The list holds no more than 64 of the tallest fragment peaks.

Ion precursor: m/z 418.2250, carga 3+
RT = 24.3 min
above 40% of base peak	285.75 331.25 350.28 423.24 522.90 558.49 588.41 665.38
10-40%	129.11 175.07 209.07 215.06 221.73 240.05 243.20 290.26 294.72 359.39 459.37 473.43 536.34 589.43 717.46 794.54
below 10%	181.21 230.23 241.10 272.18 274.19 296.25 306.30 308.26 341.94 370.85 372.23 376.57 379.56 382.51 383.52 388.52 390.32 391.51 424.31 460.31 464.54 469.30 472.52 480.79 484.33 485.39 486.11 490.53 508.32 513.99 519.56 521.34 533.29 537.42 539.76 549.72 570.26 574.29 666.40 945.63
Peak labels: y1 = 175.07, y2 = 274.19, y3 = 331.25, y4 = 459.37, y4^2 = 230.23, y5 = 588.41, y5^2 = 294.72, y6 = 717.46, y6^2 = 359.39, y6^3 = 240.05, y8 = 945.63, y8^2 = 473.43, y9^2 = 522.90, y10^2 = 558.49, b2 = 209.07, b3 = 308.26, b4 = 423.24, b5 = 536.34, b6 = 665.38, b7 = 794.54, b9^2 = 490.53, b10^2 = 539.76, y5-18^2 = 285.75, y6-18^2 = 350.28, y9-18^2 = 513.99, b3-18 = 290.26, a2 = 181.21, b4 13C = 424.31, y4 13C = 460.31, b5 13C = 537.42, y5 13C = 589.43, b6 13C = 666.40
Sequence: HAVDIEEKGVR (0.99)
Chemical formula: C53H89N17O18
Calculated monoisotopic mass: 1251.6571 Da
Precursor mass error: -3.2 ppm
Explained intensity: 80%
Backbone bonds with an ion: 10 of 10
Order taken from the database: none

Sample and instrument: The study's record names Mus musculus and Rattus norvegicus. Recorded for this sample: material: brain membrane fraction; treatment: affinity purification with anti-TAFA2; method: Orbitrap Elite, CID top10. Peptides were generated by digestion with trypsin. Ion dissociation was performed by CID. MS2 resolution: low (0.5 m/z tolerance).